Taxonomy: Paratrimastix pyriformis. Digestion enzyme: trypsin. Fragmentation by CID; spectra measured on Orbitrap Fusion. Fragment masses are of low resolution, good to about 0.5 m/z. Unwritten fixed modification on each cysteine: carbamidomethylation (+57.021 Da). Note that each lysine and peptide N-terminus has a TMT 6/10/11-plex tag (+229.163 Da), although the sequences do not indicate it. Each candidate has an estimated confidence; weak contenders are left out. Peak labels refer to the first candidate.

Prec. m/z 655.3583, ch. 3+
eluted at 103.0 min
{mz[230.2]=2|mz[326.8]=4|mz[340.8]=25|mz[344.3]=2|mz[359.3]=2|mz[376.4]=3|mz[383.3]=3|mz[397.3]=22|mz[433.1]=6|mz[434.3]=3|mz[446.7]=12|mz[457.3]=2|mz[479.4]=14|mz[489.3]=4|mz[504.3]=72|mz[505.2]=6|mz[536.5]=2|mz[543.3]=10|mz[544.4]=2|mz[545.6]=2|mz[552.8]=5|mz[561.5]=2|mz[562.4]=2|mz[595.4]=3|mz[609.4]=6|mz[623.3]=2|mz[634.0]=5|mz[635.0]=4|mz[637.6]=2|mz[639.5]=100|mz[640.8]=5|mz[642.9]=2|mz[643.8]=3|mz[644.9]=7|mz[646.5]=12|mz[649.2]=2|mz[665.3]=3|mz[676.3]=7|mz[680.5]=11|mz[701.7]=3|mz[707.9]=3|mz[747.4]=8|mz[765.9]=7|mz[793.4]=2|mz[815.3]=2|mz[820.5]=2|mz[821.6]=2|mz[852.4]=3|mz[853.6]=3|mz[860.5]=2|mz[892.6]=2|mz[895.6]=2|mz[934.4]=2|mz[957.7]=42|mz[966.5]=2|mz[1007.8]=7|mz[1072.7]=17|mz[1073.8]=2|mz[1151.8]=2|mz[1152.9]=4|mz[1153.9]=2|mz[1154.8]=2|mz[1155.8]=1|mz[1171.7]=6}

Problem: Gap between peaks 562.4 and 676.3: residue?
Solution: Here the gap is 113.9, a match for asparagine (N) with its residue mass of 114.0.

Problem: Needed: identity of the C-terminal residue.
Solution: Arginine, i.e. R.

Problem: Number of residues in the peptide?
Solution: The peptide has 15 residues.

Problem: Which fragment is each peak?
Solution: 562.4 (y4); 676.3 (y5 +N); 747.4 (y6 +A); 860.5 (y7 +L); 957.7 (y8 +P); 479.4 (y8^2); 1072.7 (y9 +D); 1171.7 (y10 +V); 642.9 (y11^2 +L); 359.3 (b1 +E); 543.3 (b3 +IA); 680.5 (b4 +H); 340.8 (b4^2); 793.4 (b5 +L); 397.3 (b5^2); 892.6 (b6 +V); 446.7 (b6^2); 1007.8 (b7 +D); 504.3 (b7^2); 609.4 (b9^2 +PL); 644.9 (b10^2 +A); 895.6 (b14^2); 544.4 (b3 isotope); 1073.8 (y9 isotope)

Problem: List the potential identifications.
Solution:
  EIAHLVDPLANQVCR (99%)